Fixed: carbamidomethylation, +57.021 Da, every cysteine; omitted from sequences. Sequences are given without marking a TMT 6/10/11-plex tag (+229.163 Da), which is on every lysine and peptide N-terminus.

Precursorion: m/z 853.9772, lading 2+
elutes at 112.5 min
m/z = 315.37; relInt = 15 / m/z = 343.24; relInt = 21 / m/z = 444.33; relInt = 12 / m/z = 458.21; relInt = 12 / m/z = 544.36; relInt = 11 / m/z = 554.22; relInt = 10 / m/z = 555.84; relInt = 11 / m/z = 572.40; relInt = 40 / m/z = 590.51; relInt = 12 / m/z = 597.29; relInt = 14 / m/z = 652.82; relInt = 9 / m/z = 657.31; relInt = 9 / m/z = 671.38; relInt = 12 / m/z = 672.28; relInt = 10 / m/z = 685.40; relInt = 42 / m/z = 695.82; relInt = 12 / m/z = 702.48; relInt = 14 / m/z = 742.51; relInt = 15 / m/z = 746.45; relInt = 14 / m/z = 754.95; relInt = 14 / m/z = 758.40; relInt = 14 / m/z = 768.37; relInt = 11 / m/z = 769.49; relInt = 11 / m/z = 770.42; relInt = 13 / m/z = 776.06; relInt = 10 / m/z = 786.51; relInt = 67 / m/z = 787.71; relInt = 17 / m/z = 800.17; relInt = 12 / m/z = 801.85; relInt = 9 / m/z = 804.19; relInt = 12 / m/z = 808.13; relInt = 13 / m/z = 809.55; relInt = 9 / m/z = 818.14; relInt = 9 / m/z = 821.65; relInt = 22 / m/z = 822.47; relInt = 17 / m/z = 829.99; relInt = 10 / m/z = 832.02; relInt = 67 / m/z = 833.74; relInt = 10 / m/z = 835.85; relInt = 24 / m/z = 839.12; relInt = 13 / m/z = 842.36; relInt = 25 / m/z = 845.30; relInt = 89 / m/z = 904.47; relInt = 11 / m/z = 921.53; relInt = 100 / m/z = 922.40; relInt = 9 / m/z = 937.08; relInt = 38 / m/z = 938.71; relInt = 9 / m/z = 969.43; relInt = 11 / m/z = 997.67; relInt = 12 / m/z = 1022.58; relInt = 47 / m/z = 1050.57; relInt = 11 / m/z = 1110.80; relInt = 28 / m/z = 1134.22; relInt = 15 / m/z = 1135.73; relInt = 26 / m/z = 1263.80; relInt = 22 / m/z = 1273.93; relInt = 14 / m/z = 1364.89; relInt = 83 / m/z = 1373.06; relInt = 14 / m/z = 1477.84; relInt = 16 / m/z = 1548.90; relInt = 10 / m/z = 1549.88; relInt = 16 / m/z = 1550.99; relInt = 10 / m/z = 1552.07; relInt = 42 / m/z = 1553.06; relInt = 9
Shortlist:
#1 LTQLTPNIYVCR 99%
Theoretical neutral mass: 1705.9388 Da; Precursor error: +0.6 ppm; Bonds covered: 9 of 11; From protein: proteasome endopeptidase complex (PAPYR_6527, A0ABQ8UHD8); Location: 58-69; Species: Paratrimastix pyriformis; Precursor neutral mass: 1705.940 Da
Ions assigned:
m/z 921.53: y7
m/z 845.30: precursor-H2O^2
m/z 1364.89: y11
m/z 786.51: b5
m/z 1022.58: y8
m/z 685.40: b4
m/z 572.40: b3
m/z 1110.80: b8
m/z 1135.73: y9
m/z 1263.80: y10
m/z 343.24: b1
m/z 315.37: a1
m/z 597.29: y4
m/z 1373.06: b10
m/z 1273.93: b9
m/z 444.33: b2
m/z 997.67: b7
m/z 904.47: y7-NH3
m/z 544.36: a3
m/z 922.40: y7+i

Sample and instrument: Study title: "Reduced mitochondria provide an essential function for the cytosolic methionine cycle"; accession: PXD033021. The sample material stems from Paratrimastix pyriformis. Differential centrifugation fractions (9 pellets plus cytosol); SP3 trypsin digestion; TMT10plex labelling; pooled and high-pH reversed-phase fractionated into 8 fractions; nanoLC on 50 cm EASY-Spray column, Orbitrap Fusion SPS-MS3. Recorded for this sample: material: cells; tmt channels: differential centrifugation subcellular fractions (LOPIT). Digestion was done with trypsin. Fragmentation by CID; spectra measured on Orbitrap Fusion. Expect fragment mass errors of up to 0.5 m/z.